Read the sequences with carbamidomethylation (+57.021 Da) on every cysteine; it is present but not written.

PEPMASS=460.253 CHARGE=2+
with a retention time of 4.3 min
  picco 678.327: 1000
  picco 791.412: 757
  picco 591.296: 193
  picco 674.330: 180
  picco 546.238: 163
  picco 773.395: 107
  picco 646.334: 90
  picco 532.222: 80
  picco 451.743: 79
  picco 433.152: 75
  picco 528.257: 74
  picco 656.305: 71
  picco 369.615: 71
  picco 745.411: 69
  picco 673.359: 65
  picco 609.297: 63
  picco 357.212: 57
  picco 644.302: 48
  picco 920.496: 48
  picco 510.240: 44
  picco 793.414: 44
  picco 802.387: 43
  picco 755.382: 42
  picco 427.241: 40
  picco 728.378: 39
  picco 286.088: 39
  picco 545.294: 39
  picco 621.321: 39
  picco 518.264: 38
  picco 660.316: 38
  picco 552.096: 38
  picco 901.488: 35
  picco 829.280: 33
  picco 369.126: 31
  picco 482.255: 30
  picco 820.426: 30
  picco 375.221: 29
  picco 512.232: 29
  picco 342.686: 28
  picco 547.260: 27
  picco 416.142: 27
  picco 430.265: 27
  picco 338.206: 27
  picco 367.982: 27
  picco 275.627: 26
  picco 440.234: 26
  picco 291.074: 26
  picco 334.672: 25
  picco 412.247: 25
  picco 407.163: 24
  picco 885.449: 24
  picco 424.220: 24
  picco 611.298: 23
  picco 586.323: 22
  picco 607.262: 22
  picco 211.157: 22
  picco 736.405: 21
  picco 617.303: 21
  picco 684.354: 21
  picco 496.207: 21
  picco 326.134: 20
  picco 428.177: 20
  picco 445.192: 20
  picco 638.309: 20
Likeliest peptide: KLSTDEVK
Chance of being right: 99%
Chemical formula: C39H70N10O15
Monoisotopic mass: 918.5022 Da
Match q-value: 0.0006
Stretches of unproven order: none
Labelled peaks:
  picco 678.327: 1000 "y6"
  picco 791.412: 757 "y7"
  picco 591.296: 193 "y5"
  picco 674.330: 180 "b6"
  picco 546.238: 163 "none"
  picco 773.395: 107 "b7"
  picco 646.334: 90 "a6"
  picco 532.222: 80 "none"
  picco 451.743: 79 "precursor-NH3++"
  picco 433.152: 75 "STDE internal"
  picco 528.257: 74 "b5-NH3"
  picco 656.305: 71 "none"
  picco 369.615: 71 "none"
  picco 745.411: 69 "a7"
  picco 673.359: 65 "none"
  picco 609.297: 63 "none"
  picco 357.212: 57 "y3-H2O"
  picco 644.302: 48 "none"
  picco 920.496: 48 "none"
  picco 510.240: 44 "none"
  picco 793.414: 44 "none"
  picco 802.387: 43 "none"
  picco 755.382: 42 "b7-H2O"
  picco 427.241: 40 "none"
  picco 728.378: 39 "none"
  picco 286.088: 39 "none"
  picco 545.294: 39 "b5"
  picco 621.321: 39 "none"
  picco 518.264: 38 "none"
  picco 660.316: 38 "y6-H2O"
  picco 552.096: 38 "none"
  picco 901.488: 35 "none"
  picco 829.280: 33 "none"
  picco 369.126: 31 "none"
  picco 482.255: 30 "none"
  picco 820.426: 30 "none"
  picco 375.221: 29 "y3"
  picco 512.232: 29 "none"
  picco 342.686: 28 "none"
  picco 547.260: 27 "none"
  picco 416.142: 27 "none"
  picco 430.265: 27 "b4"
  picco 338.206: 27 "none"
  picco 367.982: 27 "none"
  picco 275.627: 26 "none"
  picco 440.234: 26 "none"
  picco 291.074: 26 "none"
  picco 334.672: 25 "none"
  picco 412.247: 25 "none"
  picco 407.163: 24 "none"
  picco 885.449: 24 "none"
  picco 424.220: 24 "none"
  picco 611.298: 23 "none"
  picco 586.323: 22 "none"
  picco 607.262: 22 "none"
  picco 211.157: 22 "none"
  picco 736.405: 21 "none"
  picco 617.303: 21 "none"
  picco 684.354: 21 "none"
  picco 496.207: 21 "none"
  picco 326.134: 20 "none"
  picco 428.177: 20 "none"
  picco 445.192: 20 "TDEV internal"
  picco 638.309: 20 "none"

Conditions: The digestion used trypsin. Instrument used: timsTOF Pro.